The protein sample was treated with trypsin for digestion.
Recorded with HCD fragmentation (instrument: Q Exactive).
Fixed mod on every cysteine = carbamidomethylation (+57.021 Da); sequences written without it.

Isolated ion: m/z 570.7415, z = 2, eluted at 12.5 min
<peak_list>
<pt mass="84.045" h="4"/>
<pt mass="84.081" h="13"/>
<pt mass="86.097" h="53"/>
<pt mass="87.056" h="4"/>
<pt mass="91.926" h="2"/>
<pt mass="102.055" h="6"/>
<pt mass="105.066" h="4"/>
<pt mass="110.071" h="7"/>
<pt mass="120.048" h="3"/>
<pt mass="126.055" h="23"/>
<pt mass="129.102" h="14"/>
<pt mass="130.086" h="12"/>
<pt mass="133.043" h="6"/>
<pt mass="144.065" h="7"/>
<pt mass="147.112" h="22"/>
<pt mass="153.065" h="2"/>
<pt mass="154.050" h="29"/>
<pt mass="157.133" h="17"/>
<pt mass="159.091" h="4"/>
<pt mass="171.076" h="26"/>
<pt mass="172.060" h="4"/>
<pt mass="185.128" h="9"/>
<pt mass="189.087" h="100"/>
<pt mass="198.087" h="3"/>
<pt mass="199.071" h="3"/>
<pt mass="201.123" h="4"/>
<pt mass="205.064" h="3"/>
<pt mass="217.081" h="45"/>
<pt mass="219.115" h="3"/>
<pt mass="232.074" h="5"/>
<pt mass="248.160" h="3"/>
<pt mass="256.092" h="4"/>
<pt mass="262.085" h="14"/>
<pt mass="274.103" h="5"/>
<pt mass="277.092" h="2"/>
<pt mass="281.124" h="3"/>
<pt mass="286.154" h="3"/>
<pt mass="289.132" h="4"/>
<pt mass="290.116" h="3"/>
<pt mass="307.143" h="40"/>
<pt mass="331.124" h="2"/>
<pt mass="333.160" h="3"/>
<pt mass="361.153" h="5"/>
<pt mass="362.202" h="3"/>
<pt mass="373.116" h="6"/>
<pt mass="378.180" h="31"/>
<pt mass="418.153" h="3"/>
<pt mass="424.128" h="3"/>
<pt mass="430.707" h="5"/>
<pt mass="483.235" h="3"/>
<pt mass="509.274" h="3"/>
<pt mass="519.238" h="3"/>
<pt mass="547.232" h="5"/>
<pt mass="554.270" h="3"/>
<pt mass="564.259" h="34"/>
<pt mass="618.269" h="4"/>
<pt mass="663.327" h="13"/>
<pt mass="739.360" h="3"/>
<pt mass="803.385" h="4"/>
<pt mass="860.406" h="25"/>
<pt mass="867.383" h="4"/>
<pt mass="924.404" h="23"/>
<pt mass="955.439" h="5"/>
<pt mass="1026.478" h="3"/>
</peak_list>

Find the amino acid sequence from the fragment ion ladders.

In neutral form, the 2+ precursor at m/z 570.7415 has a mass of 1139.468 Da.

With water plus a proton (19.018) as the starting point, the y ladder from the C-terminus reads:
y1 147.112: +128.094 = K
y2 307.143: +160.031 = C(+57.02)
y3 378.180: +71.037 = A
y4 564.259: +186.079 = W
y5 663.327: +99.068 = V
y7 867.383: +204.056 = a gap (could be G + M(+15.99), in either order)
y8 924.404: +57.021 = G
From the last y ion to the whole peptide (MH+): 216.07 = a gap (could be D + T, or E + S, in either order)

b ions, from the N-terminus, starting at a proton (1.007):
b2 217.081: +216.074 = a gap (could be D + T, or E + S, in either order)
b3 274.103: +57.022 = G
b4 331.124: +57.021 = G

Between the cleavages of b 331.124 and y 663.327, by the precursor mass: 147.03 = M(+15.99)

These singly charged ions give only part of the sequence: [gap 216.074]GGM[Oxidation]VWACK.

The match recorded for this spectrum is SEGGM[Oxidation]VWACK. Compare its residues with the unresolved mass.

The gap of 216.074 is SE, calculated 216.075.
The peptide's calculated mass is 1139.474 Da.

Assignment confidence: 99%
Assignments:
147.112,y1 +K
307.143,y2 +C
378.180,y3 +A
564.259,y4 +W
663.327,y5 +V
867.383,y7 +GM[Oxidation]
924.404,y8 +G
217.081,b2 +SE
274.103,b3 +G
331.124,b4 +G
129.102,y1-H2O
130.086,y1-NH3
289.132,y2-H2O
290.116,y2-NH3
361.153,y3-NH3
547.232,y4-NH3
803.385,y7-CH4SO
860.406,y8-CH4SO
199.071,b2-H2O
256.092,b3-H2O
189.087,a2
205.064,int(GM[Oxidation])
232.074,int(AC)
262.085,int(GGM[Oxidation])
286.154,int(VW)
418.153,int(WAC)
84.045,imm E-H2O
84.081,imm K-NH3
102.055,imm E
133.043,imm C(cam)
159.091,imm W